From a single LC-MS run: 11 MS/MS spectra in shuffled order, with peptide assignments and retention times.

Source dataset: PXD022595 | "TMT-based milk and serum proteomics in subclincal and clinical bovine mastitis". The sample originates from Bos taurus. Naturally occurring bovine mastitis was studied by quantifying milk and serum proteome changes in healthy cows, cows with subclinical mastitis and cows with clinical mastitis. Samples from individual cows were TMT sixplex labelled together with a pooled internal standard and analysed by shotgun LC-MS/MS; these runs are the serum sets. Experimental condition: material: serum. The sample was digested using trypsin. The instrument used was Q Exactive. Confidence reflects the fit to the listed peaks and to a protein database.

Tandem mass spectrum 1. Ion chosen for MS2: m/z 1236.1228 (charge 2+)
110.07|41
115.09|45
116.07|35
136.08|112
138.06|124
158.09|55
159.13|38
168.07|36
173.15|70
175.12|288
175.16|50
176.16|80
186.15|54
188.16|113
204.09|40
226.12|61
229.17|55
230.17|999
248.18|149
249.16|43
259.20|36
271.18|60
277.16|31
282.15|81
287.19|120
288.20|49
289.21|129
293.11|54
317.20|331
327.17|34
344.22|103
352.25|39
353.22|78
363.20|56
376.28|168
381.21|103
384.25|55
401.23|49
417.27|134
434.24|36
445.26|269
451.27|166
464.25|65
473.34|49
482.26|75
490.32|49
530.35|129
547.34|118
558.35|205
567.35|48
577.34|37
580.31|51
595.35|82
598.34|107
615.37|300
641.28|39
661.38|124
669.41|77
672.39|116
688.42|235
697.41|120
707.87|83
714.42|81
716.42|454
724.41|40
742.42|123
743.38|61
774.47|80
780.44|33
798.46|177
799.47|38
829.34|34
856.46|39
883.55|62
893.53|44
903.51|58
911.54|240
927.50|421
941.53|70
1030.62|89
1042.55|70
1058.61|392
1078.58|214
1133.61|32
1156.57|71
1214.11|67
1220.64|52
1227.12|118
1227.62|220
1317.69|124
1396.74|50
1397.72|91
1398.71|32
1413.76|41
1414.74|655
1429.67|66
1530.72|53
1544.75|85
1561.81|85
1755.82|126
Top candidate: [TMT6plex]-GGTLGTPQTGSENDALYEYLR 0.99
Peak labels: {"cleaved tag": 230.17, "b6+": 716.42, "y7+": 927.50, "b5+": 615.37, "y1+": 175.12, "b3+": 445.26, "a6+": 688.42, "precursor-H2O++ M+1": 1227.62, "b4+": 558.35, "y3+": 451.27, "a3+": 417.27, "a4+": 530.35, "y15+": 1755.82, "b1+": 287.19, "precursor-H2O++": 1227.12, "imm. Y": 136.08, "b2+": 344.22, "b14+": 1544.75, "y9+": 1156.57, "b8+": 941.53, "y12+": 1429.67, "y2-NH3+": 271.18, "y1-NH3+": 158.09, "y13+": 1530.72, "y4+": 580.31, "y2+": 288.20, "y6+": 856.46, "y3-NH3+": 434.24, "a1+": 259.20, "TPQ internal": 327.17}
Likely co-fragmented peptide: [TMT6plex]-SPPSVTLFPPSTEELNGNK[TMT6plex]/2 at m/z 1236.68, with y1+ 376.28, y2+ 490.32, y3+ 547.34, b4+ 598.34, y4+ 661.38, b5+ 697.41, y5+ 774.47, b6+ 798.46, y6+ 903.51, b7+ 911.54, b8+ 1058.61, y8+ 1133.61, y9+ 1220.64, y10+ 1317.69, y11+ 1414.74, y12+ 1561.81
tR = 88.1 min

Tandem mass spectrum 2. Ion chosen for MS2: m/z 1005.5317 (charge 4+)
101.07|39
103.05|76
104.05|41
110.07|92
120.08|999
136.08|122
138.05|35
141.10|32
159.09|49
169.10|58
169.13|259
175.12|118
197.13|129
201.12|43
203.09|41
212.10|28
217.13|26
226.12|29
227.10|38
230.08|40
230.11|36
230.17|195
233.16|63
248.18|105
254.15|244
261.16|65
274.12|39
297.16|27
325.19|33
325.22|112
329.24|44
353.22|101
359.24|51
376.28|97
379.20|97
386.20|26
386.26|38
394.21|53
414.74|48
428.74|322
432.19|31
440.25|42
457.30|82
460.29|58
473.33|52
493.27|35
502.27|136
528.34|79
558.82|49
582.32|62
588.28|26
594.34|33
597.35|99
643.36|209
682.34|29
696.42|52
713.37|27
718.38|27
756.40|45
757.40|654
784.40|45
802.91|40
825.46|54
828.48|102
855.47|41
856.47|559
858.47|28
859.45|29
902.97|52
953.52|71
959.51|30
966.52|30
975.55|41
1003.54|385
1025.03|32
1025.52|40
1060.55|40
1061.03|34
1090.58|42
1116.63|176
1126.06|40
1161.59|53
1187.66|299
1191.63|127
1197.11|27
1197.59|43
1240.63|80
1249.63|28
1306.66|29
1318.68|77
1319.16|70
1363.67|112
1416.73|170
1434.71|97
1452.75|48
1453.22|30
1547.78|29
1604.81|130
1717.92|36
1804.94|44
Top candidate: [TMT6plex]-VGAADNVFLAPVGVSAAMAMLSLGLAGDTHQEVHTALR 0.99
Peak labels: {"imm. F": 120.08, "b6+": 757.40, "b7+": 856.47, "b8+": 1003.54, "b10+": 1187.66, "PV-CO internal": 169.13, "PVG internal": 254.15, "b5+": 643.36, "cleaved tag": 230.17, "b9+": 1116.63, "y28++": 1416.73, "y15+": 1604.81, "PV internal": 197.13, "y10+": 1191.63, "y1+": 175.12, "y12+": 1363.67, "a7+": 828.48, "PVGV internal": 353.22, "y5+": 597.35, "y13+": 1434.71, "imm. H": 110.07, "b3+": 457.30, "y24++": 1240.63, "b4+": 528.34, "y26++": 1318.68, "y8+": 953.52, "FL internal": 261.16, "FL-CO internal": 233.16, "AP internal": 169.10, "y4+": 460.29, "y7+": 825.46, "y22++": 1161.59, "y17++": 902.97, "y6+": 696.42, "y3+": 359.24, "y17+": 1804.94, "b1+": 329.24, "LS internal": 201.12, "PVGVS internal": 440.25, "y9+": 1090.58, "a8+": 975.55, "AM internal": 203.09, "imm. M": 104.05, "DN internal": 230.08, "y20++": 1060.55, "y15++": 802.91, "y21++": 1126.06, "imm. Q": 101.07, "AAM internal": 274.12, "b2+": 386.26, "SAA internal": 230.11, "APVG internal": 325.19, "AP-CO internal": 141.10, "y19++": 1025.03, "y18++": 959.51, "y11+": 1306.66, "y14+": 1547.78, "y16++": 859.45, "y12++": 682.34, "SAA-H2O internal": 212.10, "y23++": 1197.11}
tR = 120.6 min

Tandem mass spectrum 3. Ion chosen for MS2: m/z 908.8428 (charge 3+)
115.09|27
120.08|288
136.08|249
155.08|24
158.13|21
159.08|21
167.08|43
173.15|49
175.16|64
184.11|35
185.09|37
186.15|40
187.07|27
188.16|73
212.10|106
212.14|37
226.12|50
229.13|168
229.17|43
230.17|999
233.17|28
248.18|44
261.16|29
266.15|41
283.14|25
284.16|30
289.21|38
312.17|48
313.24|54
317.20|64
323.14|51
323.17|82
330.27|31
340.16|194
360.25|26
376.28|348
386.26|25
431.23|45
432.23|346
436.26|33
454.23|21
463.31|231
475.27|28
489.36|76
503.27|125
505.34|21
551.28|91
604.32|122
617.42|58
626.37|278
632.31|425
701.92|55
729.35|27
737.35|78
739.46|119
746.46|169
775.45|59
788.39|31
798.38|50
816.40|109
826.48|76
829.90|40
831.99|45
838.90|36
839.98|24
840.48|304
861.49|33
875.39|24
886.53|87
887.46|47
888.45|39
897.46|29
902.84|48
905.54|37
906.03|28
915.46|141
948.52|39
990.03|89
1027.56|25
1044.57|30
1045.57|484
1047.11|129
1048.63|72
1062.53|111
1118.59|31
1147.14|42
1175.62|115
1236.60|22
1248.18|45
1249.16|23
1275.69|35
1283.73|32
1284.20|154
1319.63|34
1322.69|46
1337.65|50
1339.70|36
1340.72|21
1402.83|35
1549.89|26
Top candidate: [TMT6plex]-SDAEPSVFLFK[TMT6plex]PSDEQLK[TMT6plex] 0.99
Peak labels: {"cleaved tag": 230.17, "y7+": 1045.57, "b4+": 632.31, "y1+": 376.28, "b2+": 432.23, "b11++": 840.48, "imm. F": 120.08, "y4+": 746.46, "b7+": 915.46, "y14++": 1047.11, "b3+": 503.27, "a4+": 604.32, "b9+": 1175.62, "b8+": 1062.53, "b6+": 816.40, "b14++": 990.03, "y2+": 489.36, "b1+": 317.20, "y9++": 775.45, "y3+": 617.42, "y8++": 701.92, "b6-H2O+": 798.38, "precursor-H2O+++": 902.84, "a7+": 887.46, "b10+": 1322.69, "y10++": 831.99, "PSVF internal": 431.23, "PS-H2O internal": 167.08, "y16++": 1147.14, "PSV-H2O internal": 266.15, "y6+": 948.52, "a1+": 289.21, "PS internal": 185.09, "y8+": 1402.83, "y5+": 861.49, "b16++": 1118.59, "PSV internal": 284.16, "FL internal": 261.16, "b7-H2O+": 897.46, "a3+": 475.27, "FL-CO internal": 233.17, "DA internal": 187.07, "y9+": 1549.89, "y7-H2O+": 1027.56, "DA-CO internal": 159.08, "FK[TMT6plex] internal": 505.34}
tR = 89.3 min

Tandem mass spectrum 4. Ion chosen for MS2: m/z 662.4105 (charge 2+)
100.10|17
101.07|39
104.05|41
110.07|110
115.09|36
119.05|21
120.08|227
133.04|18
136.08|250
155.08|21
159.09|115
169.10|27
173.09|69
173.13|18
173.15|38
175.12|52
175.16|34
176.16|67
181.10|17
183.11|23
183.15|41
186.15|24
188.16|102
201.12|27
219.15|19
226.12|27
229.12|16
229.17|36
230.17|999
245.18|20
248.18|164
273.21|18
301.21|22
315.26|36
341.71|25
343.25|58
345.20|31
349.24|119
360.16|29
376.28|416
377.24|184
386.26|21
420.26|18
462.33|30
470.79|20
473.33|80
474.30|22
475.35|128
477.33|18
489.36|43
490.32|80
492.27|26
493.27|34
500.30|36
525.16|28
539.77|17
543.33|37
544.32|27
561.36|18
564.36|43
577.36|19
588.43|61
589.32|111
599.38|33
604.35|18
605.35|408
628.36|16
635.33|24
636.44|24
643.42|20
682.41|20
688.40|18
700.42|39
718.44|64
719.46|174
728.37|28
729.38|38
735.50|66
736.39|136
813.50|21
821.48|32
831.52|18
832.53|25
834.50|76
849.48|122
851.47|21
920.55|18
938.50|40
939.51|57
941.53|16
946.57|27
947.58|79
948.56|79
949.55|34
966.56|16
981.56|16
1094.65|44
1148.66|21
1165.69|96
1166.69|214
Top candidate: [TMT6plex]-FLDMLVK[TMT6plex] 0.99
Peak labels: {"cleaved tag": 230.17, "y1+": 376.28, "b3+": 605.35, "imm. F": 120.08, "b1+": 377.24, "y4+": 719.46, "b4+": 736.39, "y2+": 475.35, "b5+": 849.48, "a1+": 349.24, "b2+": 490.32, "y6+": 947.58, "y5+": 834.50, "y3+": 588.43, "imm. M": 104.05, "a5+": 821.48, "a2+": 462.33, "LDM internal": 360.16, "y6++": 474.30, "a3+": 577.36}
Likely co-fragmented peptide: [TMT6plex]-DFILLNVPIPQEQAR/3 at m/z 661.38, with y1+ 175.12, b2+ 492.27, b4+ 718.44, y6+ 728.37, b5+ 831.52, y8+ 938.50
tR = 101.8 min

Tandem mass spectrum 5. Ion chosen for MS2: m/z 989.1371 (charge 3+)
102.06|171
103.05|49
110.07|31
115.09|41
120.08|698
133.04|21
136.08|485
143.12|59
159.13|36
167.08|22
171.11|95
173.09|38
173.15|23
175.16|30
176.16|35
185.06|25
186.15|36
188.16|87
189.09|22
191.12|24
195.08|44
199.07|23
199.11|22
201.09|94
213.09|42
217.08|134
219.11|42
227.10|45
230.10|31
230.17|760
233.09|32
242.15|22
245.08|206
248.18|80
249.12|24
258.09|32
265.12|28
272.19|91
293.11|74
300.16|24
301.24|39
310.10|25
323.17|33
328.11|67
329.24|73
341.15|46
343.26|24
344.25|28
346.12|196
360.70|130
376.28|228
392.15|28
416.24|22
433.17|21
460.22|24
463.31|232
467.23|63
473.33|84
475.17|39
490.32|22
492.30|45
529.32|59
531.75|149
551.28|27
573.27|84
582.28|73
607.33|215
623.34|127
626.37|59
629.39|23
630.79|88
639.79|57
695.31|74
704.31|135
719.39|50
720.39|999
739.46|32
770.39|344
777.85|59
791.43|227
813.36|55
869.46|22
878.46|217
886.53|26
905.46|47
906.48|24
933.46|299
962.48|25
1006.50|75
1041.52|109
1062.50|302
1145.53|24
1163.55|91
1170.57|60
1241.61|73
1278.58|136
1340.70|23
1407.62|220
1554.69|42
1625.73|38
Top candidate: [TMT6plex]-VYDYYETDEFAVAEYSAPC[Carbamidomethyl]SK[TMT6plex] 0.99
Peak labels: {"y4+": 720.39, "cleaved tag": 230.17, "imm. F": 120.08, "imm. Y": 136.08, "b4+": 770.39, "b6+": 1062.50, "b5+": 933.46, "y2+": 463.31, "y1+": 376.28, "y5+": 791.43, "b9+": 1407.62, "y6+": 878.46, "b3+": 607.33, "DE internal": 245.08, "ETD internal": 346.12, "imm. E": 102.06, "b8+": 1278.58, "TD internal": 217.08, "y4++": 360.70, "y3+": 623.34, "y7+": 1041.52, "AV internal": 171.11, "AE internal": 201.09, "b7+": 1163.55, "YE internal": 293.11, "b1+": 329.24, "y9+": 1241.61, "ETD-H2O internal": 328.11, "y8+": 1170.57, "AV-CO internal": 143.12, "a5+": 905.46, "b2+": 492.30, "FA internal": 219.11, "b10+": 1554.69, "a1+": 301.24, "ETDE internal": 475.17, "AE-CO internal": 173.09, "b11+": 1625.73, "PC[Carbamidomethyl] internal": 258.09, "PC[Carbamidomethyl]-CO internal": 230.10, "YE-CO internal": 265.12, "DEF internal": 392.15, "FA-CO internal": 191.12, "b7-H2O+": 1145.53, "VAE internal": 300.16, "TD-H2O internal": 199.07, "TD-CO internal": 189.09, "AVA internal": 242.15, "imm. C(cam)": 133.04}
tR = 94.0 min

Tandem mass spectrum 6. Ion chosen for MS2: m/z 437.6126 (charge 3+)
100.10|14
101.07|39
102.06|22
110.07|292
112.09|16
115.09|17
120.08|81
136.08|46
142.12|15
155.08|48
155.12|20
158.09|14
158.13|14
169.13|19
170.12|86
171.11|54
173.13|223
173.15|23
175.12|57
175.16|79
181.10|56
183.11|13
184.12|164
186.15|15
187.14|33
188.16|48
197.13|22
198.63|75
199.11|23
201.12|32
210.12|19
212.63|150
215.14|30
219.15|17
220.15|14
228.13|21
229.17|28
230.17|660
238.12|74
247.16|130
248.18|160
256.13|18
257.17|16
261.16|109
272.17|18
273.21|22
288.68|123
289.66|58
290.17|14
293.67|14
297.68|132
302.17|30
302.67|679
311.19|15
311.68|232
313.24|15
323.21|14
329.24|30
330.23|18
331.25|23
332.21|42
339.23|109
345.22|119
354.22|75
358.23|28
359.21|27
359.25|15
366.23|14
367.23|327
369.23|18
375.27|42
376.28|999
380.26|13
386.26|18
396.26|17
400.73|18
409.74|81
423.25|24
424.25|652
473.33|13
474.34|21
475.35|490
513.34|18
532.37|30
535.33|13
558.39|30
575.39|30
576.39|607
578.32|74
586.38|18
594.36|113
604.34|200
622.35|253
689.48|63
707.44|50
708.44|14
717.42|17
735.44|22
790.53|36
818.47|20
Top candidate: [TMT6plex]-HGPTITVK[TMT6plex] 0.99
Peak labels: {"y1+": 376.28, "b4-H2O++": 302.67, "cleaved tag": 230.17, "b2+": 424.25, "y3+": 576.39, "y2+": 475.35, "b1+": 367.23, "imm. H": 110.07, "b4+": 622.35, "b4++": 311.68, "TV-CO internal": 173.13, "b4-H2O+": 604.34, "b1++": 184.12, "b2++": 212.63, "a4+": 594.36, "b3++": 261.16, "a1+": 339.23, "b6-H2O++": 409.74, "GPT-H2O internal": 238.12, "y4+": 689.48, "PT-H2O internal": 181.10, "PT-CO internal": 171.11, "a5+": 707.44, "GP internal": 155.08, "y5+": 790.53, "TI-CO internal": 187.14, "TV internal": 201.12, "TI internal": 215.14, "y3-H2O+": 558.39, "b5-H2O++": 359.21, "PT internal": 199.11, "TI-H2O internal": 197.13, "b5+": 735.44, "b6-H2O+": 818.47, "GPT internal": 256.13, "a2+": 396.26, "y1-NH3+": 359.25, "TV-H2O internal": 183.11}
tR = 59.9 min

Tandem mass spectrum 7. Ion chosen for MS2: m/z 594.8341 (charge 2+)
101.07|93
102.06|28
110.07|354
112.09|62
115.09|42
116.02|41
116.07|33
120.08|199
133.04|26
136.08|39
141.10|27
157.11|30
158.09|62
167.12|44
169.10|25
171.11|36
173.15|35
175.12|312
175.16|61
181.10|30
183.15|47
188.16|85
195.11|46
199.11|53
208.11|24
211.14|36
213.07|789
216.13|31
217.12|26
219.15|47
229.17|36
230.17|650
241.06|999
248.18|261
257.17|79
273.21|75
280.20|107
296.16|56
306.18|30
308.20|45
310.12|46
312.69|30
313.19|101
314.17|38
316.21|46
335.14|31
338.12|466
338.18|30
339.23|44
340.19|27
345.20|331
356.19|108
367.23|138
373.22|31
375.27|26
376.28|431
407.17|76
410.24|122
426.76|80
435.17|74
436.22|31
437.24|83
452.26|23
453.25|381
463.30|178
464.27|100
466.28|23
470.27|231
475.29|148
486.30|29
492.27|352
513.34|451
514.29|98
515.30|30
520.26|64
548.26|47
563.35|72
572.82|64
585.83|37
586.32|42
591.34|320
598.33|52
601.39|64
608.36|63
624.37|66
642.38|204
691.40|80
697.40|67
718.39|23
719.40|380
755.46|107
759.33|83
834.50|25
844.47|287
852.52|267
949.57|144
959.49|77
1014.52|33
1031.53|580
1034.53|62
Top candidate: [TMT6plex]-DFVQPPTR 0.99
Peak labels: {"cleaved tag": 230.17, "y4-NH3+": 453.25, "b4+": 719.40, "b2+": 492.27, "b1+": 345.20, "b3+": 591.34, "y1+": 175.12, "y7+": 844.47, "y4+": 470.27, "imm. F": 120.08, "y3-NH3+": 356.19, "a2+": 464.27, "imm. Q": 101.07, "a4+": 691.40, "y6+": 697.40, "imm. R-NH3": 112.09, "y1-NH3+": 158.09, "y5+": 598.33, "precursor-NH3++": 586.32, "precursor-H2O++": 585.83, "y3+": 373.22, "y1-H2O+": 157.11, "y4-H2O+": 452.26}
tR = 62.7 min

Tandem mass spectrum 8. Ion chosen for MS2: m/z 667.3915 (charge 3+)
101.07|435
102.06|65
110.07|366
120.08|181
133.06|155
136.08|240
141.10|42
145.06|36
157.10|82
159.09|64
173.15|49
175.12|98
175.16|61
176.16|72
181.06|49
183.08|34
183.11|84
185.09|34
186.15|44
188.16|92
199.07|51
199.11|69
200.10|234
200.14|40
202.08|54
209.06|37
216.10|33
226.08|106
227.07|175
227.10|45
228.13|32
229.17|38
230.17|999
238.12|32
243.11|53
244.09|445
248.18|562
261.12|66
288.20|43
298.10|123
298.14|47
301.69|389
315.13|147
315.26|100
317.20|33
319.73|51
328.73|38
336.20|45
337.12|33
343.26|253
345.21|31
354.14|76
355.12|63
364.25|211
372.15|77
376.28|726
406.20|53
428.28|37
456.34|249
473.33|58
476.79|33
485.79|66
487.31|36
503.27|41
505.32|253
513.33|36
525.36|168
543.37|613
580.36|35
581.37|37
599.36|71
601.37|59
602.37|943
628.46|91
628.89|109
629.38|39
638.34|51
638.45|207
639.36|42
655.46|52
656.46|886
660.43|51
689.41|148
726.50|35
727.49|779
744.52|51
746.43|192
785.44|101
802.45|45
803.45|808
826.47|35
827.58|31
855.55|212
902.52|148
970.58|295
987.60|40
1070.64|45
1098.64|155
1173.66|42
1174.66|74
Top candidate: [TMT6plex]-ILSLAQDQVGGSPEK[TMT6plex] 0.90
Peak labels: {"cleaved tag": 230.17, "y3+": 602.37, "b4+": 656.46, "y6+": 803.45, "b5+": 727.49, "y1+": 376.28, "b3+": 543.37, "QD internal": 244.09, "imm. Q": 101.07, "y3++": 301.69, "b7+": 970.58, "b1+": 343.26, "y2+": 505.32, "b2+": 456.34, "AQ internal": 200.10, "b6+": 855.55, "b4-H2O+": 638.45, "y5+": 746.43, "b3-H2O+": 525.36, "b8+": 1098.64, "y4+": 689.41, "y7+": 902.52, "AQD internal": 315.13, "y6-H2O+": 785.44, "a1+": 315.26, "a4+": 628.46, "VG internal": 157.10, "QDQ internal": 372.15, "PE-CO internal": 199.11, "imm. E": 102.06, "GGS internal": 202.08, "PE internal": 227.10, "a8+": 1070.64, "y4-H2O++": 336.20, "QV-CO internal": 200.14, "GS internal": 145.06, "y2-H2O+": 487.31, "SP internal": 185.09, "QD-CO internal": 216.10, "QV internal": 228.13, "y4++": 345.21}
tR = 84.2 min

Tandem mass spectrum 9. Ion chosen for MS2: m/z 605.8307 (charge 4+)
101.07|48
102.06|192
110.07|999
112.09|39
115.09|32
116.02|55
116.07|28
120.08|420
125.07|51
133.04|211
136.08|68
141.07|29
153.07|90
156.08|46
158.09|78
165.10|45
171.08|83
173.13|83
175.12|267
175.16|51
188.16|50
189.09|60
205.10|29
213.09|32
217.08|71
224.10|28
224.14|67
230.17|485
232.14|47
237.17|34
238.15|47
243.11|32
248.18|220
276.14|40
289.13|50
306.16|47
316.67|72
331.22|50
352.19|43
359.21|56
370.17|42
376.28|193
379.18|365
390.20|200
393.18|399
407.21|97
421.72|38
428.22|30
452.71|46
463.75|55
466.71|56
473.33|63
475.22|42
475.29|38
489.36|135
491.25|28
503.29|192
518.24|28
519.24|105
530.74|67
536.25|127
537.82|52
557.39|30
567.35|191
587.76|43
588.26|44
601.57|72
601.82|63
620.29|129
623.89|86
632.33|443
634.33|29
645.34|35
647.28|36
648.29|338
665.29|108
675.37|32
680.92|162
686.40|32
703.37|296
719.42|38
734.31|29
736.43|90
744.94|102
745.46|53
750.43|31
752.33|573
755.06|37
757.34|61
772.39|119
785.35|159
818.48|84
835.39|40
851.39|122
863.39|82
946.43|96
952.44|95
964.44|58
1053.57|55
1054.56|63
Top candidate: [TMT6plex]-EC[Carbamidomethyl]EHFQNLGK[TMT6plex]DDLK[TMT6plex] 0.99
Peak labels: {"imm. H": 110.07, "cleaved tag": 230.17, "imm. F": 120.08, "b4++": 393.18, "b3+": 648.29, "imm. C(cam)": 133.04, "y1+": 376.28, "imm. E": 102.06, "y6++": 567.35, "y8++": 680.92, "b4+": 785.35, "y2+": 489.36, "a3+": 620.29, "b2+": 519.24, "y9++": 744.94, "y9-NH3++": 736.43, "y7++": 623.89, "y10++": 818.48, "precursor-NH3++++": 601.57, "b6++": 530.74, "precursor-NH3++++ M+1": 601.82, "b1+": 359.21, "b5++": 466.71, "a1+": 331.22, "imm. Q": 101.07, "b7++": 587.76, "y4+": 719.42, "GK[TMT6plex]DD internal": 645.34, "a2+": 491.25}
tR = 67.5 min

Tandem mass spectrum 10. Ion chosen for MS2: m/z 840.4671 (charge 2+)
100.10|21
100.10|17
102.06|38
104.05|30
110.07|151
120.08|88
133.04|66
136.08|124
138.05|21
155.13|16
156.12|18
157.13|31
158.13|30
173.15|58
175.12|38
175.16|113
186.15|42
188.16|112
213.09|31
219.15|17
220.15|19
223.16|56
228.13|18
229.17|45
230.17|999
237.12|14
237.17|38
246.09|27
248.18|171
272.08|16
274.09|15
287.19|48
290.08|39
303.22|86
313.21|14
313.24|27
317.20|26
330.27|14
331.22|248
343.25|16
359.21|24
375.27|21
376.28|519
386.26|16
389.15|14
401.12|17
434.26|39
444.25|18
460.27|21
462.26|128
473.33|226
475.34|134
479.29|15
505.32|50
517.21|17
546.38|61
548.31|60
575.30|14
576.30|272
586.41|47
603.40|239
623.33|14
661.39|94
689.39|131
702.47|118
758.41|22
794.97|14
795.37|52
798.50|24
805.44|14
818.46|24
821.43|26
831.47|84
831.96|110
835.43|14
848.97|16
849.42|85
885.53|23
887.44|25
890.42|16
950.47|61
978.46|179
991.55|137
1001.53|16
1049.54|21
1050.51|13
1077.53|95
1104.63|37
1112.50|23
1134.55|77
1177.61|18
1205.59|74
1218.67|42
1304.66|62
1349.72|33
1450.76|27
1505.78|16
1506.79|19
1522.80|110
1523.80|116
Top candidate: [TMT6plex]-TMNIC[Carbamidomethyl]EVGAVK[TMT6plex] 0.99
Peak labels: {"cleaved tag": 230.17, "y1+": 376.28, "b3+": 576.30, "b1+": 331.22, "y4+": 603.40, "b6+": 978.46, "y7+": 991.55, "y2+": 475.34, "b4+": 689.39, "b2+": 462.26, "y5+": 702.47, "precursor-NH3++": 831.96, "b7+": 1077.53, "a4+": 661.39, "a1+": 303.22, "b5+": 849.42, "b8+": 1134.55, "b9+": 1205.59, "imm. C(cam)": 133.04, "b10+": 1304.66, "a6+": 950.47, "y3+": 546.38, "a3+": 548.31, "y9+": 1218.67, "C[Carbamidomethyl]E internal": 290.08, "a2+": 434.26, "imm. E": 102.06, "y8+": 1104.63, "y10+": 1349.72, "imm. M": 104.05, "MN internal": 246.09, "a7+": 1049.54, "NI internal": 228.13, "b2-H2O+": 444.25, "NIC[Carbamidomethyl]E internal": 517.21, "C[Carbamidomethyl]EV internal": 389.15}
tR = 75.7 min

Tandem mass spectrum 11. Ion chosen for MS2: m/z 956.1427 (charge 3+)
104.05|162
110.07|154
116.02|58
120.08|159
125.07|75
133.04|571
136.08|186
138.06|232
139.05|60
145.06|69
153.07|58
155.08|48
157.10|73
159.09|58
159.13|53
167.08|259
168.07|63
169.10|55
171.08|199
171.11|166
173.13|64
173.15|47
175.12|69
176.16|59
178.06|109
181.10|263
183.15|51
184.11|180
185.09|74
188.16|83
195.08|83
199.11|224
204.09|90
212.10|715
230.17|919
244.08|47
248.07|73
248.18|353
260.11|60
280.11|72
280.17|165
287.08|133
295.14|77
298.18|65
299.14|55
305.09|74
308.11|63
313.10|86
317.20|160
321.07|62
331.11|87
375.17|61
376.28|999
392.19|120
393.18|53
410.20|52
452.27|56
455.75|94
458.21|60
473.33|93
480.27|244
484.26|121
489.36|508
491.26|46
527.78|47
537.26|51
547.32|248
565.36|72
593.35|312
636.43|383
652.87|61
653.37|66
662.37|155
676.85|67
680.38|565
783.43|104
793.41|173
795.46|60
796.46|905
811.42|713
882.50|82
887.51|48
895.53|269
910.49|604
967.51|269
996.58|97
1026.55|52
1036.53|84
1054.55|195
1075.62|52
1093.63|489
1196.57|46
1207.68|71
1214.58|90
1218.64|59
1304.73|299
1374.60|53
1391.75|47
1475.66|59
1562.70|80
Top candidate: [TMT6plex]-SYLSMVGSC[Carbamidomethyl]C[Carbamidomethyl]TSPNPTVC[Carbamidomethyl]FLK[TMT6plex] 0.99
Peak labels: {"y1+": 376.28, "cleaved tag": 230.17, "y4+": 796.46, "PN internal": 212.10, "b5+": 811.42, "b6+": 910.49, "imm. C(cam)": 133.04, "b4+": 680.38, "y2+": 489.36, "y7+": 1093.63, "y3+": 636.43, "b3+": 593.35, "y9+": 1304.73, "y5+": 895.53, "b7+": 967.51, "PT-H2O internal": 181.10, "SP-H2O internal": 167.08, "y7++": 547.32, "b2+": 480.27, "PT internal": 199.11, "b8+": 1054.55, "imm. Y": 136.08, "PN-CO internal": 184.11, "b5-H2O+": 793.41, "PT-CO internal": 171.11, "PTV-H2O internal": 280.17, "imm. M": 104.05, "b1+": 317.20, "imm. F": 120.08, "b4-H2O+": 662.37, "GSC[Carbamidomethyl]-H2O internal": 287.08, "a5+": 783.43, "y6+": 996.58, "b9+": 1214.58, "b8-H2O+": 1036.53, "a6+": 882.50, "b12+": 1562.70, "SP internal": 185.09, "GSC[Carbamidomethyl] internal": 305.09, "VG internal": 157.10, "SC[Carbamidomethyl] internal": 248.07, "a3+": 565.36, "C[Carbamidomethyl]F-CO internal": 280.11, "y8+": 1207.68, "GS internal": 145.06, "y9++ M+1": 653.37, "PTV internal": 298.18, "C[Carbamidomethyl]F internal": 308.11, "C[Carbamidomethyl]C[Carbamidomethyl] internal": 321.07, "y9++": 652.87, "SMVG internal": 375.17, "VC[Carbamidomethyl] internal": 260.11, "PTVC[Carbamidomethyl] internal": 458.21, "b11+": 1475.66, "a2+": 452.27, "SPN internal": 299.14, "b10+": 1374.60, "a8+": 1026.55, "PNPT internal": 410.20, "y7-H2O+": 1075.62, "y10+": 1391.75, "b9-H2O+": 1196.57}
tR = 96.2 min